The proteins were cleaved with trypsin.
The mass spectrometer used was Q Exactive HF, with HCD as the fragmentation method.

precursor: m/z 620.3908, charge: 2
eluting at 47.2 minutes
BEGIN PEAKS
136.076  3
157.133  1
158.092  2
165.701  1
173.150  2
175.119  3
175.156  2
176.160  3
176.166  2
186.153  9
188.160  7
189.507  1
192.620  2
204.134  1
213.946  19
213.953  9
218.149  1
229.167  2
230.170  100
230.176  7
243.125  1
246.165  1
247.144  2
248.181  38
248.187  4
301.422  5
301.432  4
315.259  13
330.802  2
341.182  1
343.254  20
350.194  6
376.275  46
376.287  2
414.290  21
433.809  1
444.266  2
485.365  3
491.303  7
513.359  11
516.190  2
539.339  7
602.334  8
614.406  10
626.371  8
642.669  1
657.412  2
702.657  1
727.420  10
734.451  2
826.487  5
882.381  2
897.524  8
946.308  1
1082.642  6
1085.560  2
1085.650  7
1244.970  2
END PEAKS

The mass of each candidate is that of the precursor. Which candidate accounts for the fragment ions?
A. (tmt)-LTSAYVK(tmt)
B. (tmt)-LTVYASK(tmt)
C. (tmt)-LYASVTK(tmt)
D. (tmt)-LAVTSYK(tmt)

Option D.

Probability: 99%
Labelled peaks: imm Y = 136.076; whole tag = 230.170; a1 = 315.259; b1 = 343.254; y1 = 376.275; b2 = 414.290; a3 = 485.365; b3 = 513.359; y2 = 539.339; b4 = 614.406; y3 = 626.371; y4 = 727.420; y5 = 826.487; y6 = 897.524